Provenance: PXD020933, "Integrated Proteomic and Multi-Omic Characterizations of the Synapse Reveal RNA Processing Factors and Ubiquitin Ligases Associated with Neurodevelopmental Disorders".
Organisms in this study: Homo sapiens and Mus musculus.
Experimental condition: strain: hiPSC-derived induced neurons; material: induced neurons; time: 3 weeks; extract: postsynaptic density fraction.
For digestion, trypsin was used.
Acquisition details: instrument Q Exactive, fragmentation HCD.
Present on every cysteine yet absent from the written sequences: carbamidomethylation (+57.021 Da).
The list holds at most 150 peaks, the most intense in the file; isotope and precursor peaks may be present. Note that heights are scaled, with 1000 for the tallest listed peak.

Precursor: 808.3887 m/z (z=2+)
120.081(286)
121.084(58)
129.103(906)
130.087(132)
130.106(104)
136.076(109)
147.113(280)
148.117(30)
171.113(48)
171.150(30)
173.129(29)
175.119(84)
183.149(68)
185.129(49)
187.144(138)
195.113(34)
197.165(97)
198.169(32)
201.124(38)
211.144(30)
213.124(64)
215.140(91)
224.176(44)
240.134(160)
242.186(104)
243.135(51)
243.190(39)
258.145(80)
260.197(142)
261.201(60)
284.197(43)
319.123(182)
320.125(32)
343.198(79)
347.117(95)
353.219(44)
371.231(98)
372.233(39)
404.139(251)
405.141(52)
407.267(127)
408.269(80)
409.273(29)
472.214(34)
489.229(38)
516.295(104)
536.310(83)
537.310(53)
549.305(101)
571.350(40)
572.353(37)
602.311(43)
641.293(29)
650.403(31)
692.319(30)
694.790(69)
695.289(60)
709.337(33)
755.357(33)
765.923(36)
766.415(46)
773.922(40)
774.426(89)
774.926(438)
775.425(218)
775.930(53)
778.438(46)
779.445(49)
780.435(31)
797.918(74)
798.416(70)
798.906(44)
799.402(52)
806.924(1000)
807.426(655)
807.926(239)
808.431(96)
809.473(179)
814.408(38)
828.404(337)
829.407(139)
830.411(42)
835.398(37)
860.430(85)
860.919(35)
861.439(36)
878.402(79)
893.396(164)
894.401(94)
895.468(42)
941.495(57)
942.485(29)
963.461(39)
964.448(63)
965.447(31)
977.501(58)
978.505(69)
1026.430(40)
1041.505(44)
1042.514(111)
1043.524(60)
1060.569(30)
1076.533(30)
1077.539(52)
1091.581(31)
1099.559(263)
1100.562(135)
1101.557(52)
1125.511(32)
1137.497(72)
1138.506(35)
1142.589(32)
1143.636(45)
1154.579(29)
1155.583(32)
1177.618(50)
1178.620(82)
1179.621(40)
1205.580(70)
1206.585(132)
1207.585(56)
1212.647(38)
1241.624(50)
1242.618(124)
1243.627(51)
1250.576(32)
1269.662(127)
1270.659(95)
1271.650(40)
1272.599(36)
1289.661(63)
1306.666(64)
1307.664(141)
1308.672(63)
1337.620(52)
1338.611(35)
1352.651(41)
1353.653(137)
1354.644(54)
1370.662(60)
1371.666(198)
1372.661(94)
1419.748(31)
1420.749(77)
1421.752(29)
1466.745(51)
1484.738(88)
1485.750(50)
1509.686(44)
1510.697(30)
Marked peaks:
mz,ion
828.404,y7
1099.559,y10
404.139,b3
319.123,a2
829.407,y7+i
1100.562,y10+i
1269.662,y12
1270.659,y12+i
347.117,b2
175.119,y1
941.495,y8
405.141,b3+i
1101.557,y10+2i
602.311,y5
830.411,y7+2i
1212.647,y11
320.125,a2+i
Candidate peptides: {"CWGIGTIPEACPVR": "confident, 99%"}
Chemical formula: C70H110N20O20S2
Calculated mass: 1614.7647 Da
Share of listed intensity explained: 15%
Bonds covered: 7 of 13